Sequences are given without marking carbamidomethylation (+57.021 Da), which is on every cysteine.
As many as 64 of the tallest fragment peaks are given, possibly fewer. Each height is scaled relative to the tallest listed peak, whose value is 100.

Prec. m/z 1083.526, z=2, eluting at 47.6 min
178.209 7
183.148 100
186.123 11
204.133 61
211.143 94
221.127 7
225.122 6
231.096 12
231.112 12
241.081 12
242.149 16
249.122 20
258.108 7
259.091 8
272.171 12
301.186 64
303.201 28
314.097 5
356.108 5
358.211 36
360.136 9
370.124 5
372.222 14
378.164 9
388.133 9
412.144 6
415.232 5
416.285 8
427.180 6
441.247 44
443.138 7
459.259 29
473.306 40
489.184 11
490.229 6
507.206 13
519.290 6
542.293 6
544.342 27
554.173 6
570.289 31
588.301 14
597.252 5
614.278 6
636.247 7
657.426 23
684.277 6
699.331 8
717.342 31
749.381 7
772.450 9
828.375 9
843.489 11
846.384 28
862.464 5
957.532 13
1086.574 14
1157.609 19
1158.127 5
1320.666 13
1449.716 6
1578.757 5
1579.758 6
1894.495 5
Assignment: [+26.0157]-ALFTEEEYAENADLAGLVGK
Certainty: very likely
Modified residues: an acetaldehyde adduct on the N-terminus
Matched intensity: 80%
Bond coverage: 17 of 19
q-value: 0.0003
Organism: Flavobacterium johnsoniae
What each peak is:
m/z 183.148: a2+
m/z 211.143: b2+
m/z 204.133: y2+
m/z 441.247: b4-H2O+
m/z 473.306: y5+
m/z 358.211: b3+
m/z 717.342: b6+
m/z 570.289: b5-H2O+
m/z 459.259: b4+
m/z 303.201: y3+
m/z 846.384: b7+
m/z 544.342: y6+
m/z 657.426: y7+
m/z 249.122: internal-FT
m/z 1157.609: y12+
m/z 242.149: internal-LAG
m/z 588.301: b5+
m/z 1086.574: y11+
m/z 507.206: internal-FTEE
m/z 1320.666: y13+
m/z 957.532: y10+
m/z 231.096: internal-TE
m/z 231.112: internal-FT-H2O
m/z 241.081: internal-EE-H2O
m/z 843.489: y9+
m/z 186.123: y2-H2O+
m/z 489.184: internal-TEEE
m/z 388.133: internal-EEE
m/z 772.450: y8+
m/z 828.375: b7-H2O+
m/z 360.136: internal-TEE
m/z 378.164: internal-FTE
m/z 259.091: internal-EE
m/z 416.285: y4+
m/z 699.331: b6-H2O+
m/z 221.127: internal-FT-CO
m/z 1579.758: y15+ M+1
m/z 1449.716: y14+
m/z 370.124: internal-EEE-H2O
m/z 1578.757: y15+

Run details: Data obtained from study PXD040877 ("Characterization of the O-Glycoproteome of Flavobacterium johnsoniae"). The sample was prepared from Flavobacterium johnsoniae UW101. Sample conditions: strain: UW101; material: soluble fraction; extract: SDS-PAGE gel bands, trypsin digest. Digestion enzyme: trypsin. Measured on Orbitrap Fusion Lumos.